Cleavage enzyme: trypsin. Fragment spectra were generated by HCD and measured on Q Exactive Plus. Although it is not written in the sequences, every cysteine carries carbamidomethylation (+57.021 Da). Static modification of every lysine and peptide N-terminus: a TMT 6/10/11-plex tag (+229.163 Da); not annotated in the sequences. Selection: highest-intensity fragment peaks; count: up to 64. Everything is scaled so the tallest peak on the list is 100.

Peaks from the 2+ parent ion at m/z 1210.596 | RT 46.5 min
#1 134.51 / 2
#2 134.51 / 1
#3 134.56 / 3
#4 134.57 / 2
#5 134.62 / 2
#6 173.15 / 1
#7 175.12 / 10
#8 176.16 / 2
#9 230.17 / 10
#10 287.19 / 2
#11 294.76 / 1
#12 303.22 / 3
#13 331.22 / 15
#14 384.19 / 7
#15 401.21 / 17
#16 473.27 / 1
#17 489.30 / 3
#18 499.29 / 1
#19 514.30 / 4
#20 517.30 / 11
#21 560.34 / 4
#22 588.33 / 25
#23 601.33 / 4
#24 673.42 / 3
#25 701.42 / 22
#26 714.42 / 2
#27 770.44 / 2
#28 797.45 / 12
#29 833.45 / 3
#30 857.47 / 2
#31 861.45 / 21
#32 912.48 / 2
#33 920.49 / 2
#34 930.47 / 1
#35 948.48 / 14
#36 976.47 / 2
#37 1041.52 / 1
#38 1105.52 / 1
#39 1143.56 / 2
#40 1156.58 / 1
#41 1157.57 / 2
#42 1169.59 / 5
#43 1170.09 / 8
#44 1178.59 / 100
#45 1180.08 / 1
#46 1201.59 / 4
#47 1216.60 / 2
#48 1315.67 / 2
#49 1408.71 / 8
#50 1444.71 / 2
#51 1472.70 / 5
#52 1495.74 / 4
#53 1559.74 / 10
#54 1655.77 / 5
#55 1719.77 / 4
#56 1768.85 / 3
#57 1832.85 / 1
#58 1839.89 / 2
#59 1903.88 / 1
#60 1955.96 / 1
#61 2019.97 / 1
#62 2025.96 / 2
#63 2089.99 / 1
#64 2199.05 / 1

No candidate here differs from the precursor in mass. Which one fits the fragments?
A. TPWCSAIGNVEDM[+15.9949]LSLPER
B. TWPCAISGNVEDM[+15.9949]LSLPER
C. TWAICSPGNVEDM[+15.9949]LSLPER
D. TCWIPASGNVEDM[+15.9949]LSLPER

Answer: C (TWAICSPGNVEDM[+15.9949]LSLPER).

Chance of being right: 99%
Peak assignments: 175.12 y1; 230.17 whole tag; 303.22 a1; 331.22 b1; 384.19 y3-NH3; 401.21 y3; 489.30 a2; 499.29 b2-H2O; 514.30 y4; 517.30 b2; 560.34 a3; 588.33 b3; 601.33 y5; 673.42 a4; 701.42 b4; 714.42 y6; 797.45 y7-CH4SO; 833.45 a5; 861.45 b5; 912.48 y8-CH4SO; 920.49 a6; 930.47 b6-H2O; 948.48 b6; 976.47 y8; 1041.52 y9-CH4SO; 1105.52 y9; 1178.59 precursor-CH4SO++; 1201.59 precursor-H2O++; 1216.60 b9; 1315.67 b10; 1408.71 y13-CH4SO; 1444.71 b11; 1472.70 y13; 1495.74 y14-CH4SO; 1559.74 b12; 1655.77 y15-CH4SO; 1719.77 y15; 1768.85 y16-CH4SO; 1832.85 y16; 1839.89 y17-CH4SO; 1903.88 y17; 1955.96 b16-CH4SO; 2019.97 b16; 2025.96 y18-CH4SO